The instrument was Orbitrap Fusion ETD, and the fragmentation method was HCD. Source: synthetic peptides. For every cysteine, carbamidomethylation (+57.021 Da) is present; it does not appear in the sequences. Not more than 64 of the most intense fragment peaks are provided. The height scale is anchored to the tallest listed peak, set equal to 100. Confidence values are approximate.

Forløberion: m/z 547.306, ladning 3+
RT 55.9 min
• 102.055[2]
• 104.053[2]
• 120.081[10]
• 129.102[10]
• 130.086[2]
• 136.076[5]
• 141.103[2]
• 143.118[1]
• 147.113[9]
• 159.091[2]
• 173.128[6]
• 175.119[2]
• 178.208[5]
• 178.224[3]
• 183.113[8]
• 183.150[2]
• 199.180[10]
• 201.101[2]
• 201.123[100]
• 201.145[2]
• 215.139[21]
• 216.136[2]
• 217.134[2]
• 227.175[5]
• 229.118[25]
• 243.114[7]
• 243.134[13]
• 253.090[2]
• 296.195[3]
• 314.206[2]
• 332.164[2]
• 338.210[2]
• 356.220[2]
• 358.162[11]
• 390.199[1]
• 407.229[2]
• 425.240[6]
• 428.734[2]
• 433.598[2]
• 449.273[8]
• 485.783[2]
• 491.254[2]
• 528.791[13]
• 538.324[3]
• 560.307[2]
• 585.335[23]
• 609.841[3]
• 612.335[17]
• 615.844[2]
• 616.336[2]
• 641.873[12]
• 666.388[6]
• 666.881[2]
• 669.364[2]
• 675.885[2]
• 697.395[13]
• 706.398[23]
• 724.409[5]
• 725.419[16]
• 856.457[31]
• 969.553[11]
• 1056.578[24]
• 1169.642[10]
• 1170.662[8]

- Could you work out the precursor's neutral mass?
  That works out to 1638.896 Da: (m/z − 1.00728) × 3.

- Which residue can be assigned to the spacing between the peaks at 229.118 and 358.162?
  Gap of 129.044 observed, consistent with residue mass 129.043 for glutamate (E).

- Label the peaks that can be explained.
  y1 at 147.113; y4 at 449.273; y5 at 612.335; y6 at 725.419; y7 at 856.457; y7^2 at 428.734; y8 at 969.553; y9 at 1056.578; y9^2 at 528.791; y10^2 at 585.335; y11^2 at 641.873; y12^2 at 706.398; b2 at 229.118; b3 at 358.162; y1-H2O at 129.102; y1-NH3 at 130.086; y4-H2O^2 at 216.136; y12-H2O^2 at 697.395; a2 at 201.123; int IL-CO at 199.180; int LE-CO at 215.139; int IL at 227.175; int LE at 243.134; int ILS-H2O at 296.195; int ILS at 314.206; int SIM at 332.164; int LEI-H2O at 338.210; int LEI at 356.220; Imm-E at 102.055; Imm-M at 104.053; Imm-Y at 136.076

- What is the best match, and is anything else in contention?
  DLEILSIMLYSSKK, secure, 99%

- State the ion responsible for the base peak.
  The signal at m/z 201.123 corresponds to a2, namely the first 2 residues (DL), charge 1+, minus CO.